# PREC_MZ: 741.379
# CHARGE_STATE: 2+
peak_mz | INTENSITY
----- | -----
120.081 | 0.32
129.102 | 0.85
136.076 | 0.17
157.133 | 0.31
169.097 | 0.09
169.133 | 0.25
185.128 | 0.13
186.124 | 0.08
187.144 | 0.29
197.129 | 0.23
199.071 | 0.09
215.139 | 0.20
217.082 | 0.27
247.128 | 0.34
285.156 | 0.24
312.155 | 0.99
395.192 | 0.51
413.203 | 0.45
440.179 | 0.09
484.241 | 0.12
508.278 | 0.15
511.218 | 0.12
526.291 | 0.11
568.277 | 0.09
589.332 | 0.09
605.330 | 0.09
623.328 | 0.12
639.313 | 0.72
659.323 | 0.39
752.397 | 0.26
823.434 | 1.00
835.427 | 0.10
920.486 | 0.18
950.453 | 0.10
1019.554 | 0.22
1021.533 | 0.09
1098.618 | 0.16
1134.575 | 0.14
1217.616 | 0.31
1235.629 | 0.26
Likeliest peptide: no reliable match
Precursor neutral mass: 1480.743 Da

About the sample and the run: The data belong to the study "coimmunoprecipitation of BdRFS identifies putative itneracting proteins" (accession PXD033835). Sample from Brachypodium distachyon. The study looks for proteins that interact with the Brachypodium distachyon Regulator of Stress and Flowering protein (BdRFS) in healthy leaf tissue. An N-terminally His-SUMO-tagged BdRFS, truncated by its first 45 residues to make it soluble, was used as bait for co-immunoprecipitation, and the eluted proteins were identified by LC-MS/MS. Co-IP eluates run briefly on 12.5% SDS-PAGE, excised as single band, reduced, alkylated, in-gel trypsin digested; nanoLC on C18 PepMap 25 cm, 30 min gradient; Q Exactive HF-X top-15 DDA with HCD. Sample conditions: material: leaf; health: healthy; extract: co-immunoprecipitation eluate, in-gel trypsin digest. Protease: trypsin. Peaks come from MaxQuant's processed lists, in which most multiply charged fragments are given as 1+.